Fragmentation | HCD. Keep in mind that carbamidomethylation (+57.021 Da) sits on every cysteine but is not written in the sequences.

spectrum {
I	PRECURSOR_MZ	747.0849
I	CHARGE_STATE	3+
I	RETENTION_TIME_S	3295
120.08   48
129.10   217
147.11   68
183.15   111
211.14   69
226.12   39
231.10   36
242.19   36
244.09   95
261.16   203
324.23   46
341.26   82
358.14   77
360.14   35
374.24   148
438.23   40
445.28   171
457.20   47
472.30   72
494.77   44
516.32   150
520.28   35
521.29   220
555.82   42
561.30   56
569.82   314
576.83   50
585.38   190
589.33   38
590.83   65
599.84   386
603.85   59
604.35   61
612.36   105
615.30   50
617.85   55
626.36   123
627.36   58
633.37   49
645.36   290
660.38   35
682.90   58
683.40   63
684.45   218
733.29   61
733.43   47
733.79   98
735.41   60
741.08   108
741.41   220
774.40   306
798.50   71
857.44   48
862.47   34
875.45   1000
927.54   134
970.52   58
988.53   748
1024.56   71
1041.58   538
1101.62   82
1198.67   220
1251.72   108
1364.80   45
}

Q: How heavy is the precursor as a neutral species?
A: 2238.233 Da [(m/z − 1.00728) × 3].

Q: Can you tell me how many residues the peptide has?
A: Length: 20 residues.

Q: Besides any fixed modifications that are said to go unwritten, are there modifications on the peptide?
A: Negative.

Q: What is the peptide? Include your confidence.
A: KIVMLVNENPLLTEEAALNK
Probability: 0.99

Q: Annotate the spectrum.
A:
ion	m/z
y1	147.11
y2	261.16
y3	374.24
y4	445.28
y5	516.32
y6	645.36
y7	774.40
y8	875.45
y8++	438.23
y9	988.53
y9++	494.77
y10	1101.62
y11	1198.67
y11++	599.84
b2	242.19
b3	341.26
b4	472.30
b5	585.38
b6	684.45
b7	798.50
b8	927.54
b9	1041.58
b9++	521.29
b10++	569.82
b11	1251.72
b11++	626.36
b12	1364.80
b12++	682.90
b13++	733.43
b15++	862.47
y1-H2O	129.10
y8-H2O	857.44
y9-H2O	970.52
y11-H2O++	590.83
b3-NH3	324.23
b9-NH3	1024.56
b10-NH3++	561.30
b11-NH3++	617.85
parent-H2O+++	741.08
parent-NH3+++	741.41
int PL-CO	183.15
int PL	211.14
int TE	231.10
int NE	244.09
int NEN	358.14
int TEE	360.14
int VNEN	457.20
b12++ M+1	683.40

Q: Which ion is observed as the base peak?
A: m/z 875.45 is labelled y8, which refers to the last 8 residues (TEEAALNK), charge 1+.